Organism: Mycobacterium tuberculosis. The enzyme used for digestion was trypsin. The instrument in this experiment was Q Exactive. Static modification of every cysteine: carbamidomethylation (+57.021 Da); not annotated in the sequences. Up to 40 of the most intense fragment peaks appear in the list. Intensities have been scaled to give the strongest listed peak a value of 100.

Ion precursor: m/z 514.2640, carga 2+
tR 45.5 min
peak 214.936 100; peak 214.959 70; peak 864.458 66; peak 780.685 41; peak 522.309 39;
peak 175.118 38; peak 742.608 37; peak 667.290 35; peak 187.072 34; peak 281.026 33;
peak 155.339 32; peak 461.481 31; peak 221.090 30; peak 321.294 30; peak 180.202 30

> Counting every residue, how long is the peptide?
Peptide length = 9 residues.

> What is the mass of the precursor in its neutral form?
Computed: 1026.513 Da. Method: (m/z − 1.00728) × 2.

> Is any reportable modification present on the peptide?
Nope.

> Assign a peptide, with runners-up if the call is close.
YGEGVYALR (secure)

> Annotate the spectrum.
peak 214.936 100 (unknown); peak 214.959 70 (unknown); peak 864.458 66 (y8); peak 780.685 41 (unknown); peak 522.309 39 (y4);
peak 175.118 38 (y1); peak 742.608 37 (unknown); peak 667.290 35 (unknown); peak 187.072 34 (unknown); peak 281.026 33 (unknown);
peak 155.339 32 (unknown); peak 461.481 31 (unknown); peak 221.090 30 (b2); peak 321.294 30 (unknown); peak 180.202 30 (unknown)

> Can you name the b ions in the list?
b2.